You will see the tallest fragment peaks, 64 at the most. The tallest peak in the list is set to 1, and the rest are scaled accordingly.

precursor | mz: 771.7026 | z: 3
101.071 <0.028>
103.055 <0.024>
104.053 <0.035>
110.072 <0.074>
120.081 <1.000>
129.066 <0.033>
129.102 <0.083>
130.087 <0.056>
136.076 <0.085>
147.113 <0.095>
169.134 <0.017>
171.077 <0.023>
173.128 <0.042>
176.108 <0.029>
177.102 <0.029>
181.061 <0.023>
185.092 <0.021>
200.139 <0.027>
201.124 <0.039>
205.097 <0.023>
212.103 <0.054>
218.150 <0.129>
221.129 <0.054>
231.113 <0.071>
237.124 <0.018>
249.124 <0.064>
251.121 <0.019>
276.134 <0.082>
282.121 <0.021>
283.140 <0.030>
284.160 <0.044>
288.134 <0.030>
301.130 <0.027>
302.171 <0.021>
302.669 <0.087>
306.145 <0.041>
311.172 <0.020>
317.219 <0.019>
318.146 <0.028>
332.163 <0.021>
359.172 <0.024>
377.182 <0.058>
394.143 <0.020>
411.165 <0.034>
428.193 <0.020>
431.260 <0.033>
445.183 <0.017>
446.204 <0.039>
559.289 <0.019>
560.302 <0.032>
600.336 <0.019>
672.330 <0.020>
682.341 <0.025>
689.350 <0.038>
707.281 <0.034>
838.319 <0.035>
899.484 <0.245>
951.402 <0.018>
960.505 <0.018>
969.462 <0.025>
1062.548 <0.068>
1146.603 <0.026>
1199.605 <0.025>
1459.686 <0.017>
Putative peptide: no confident match

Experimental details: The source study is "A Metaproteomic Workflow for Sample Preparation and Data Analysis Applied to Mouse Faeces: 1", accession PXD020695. Protein cleavage by trypsin. Measured on Q Exactive HF (HCD).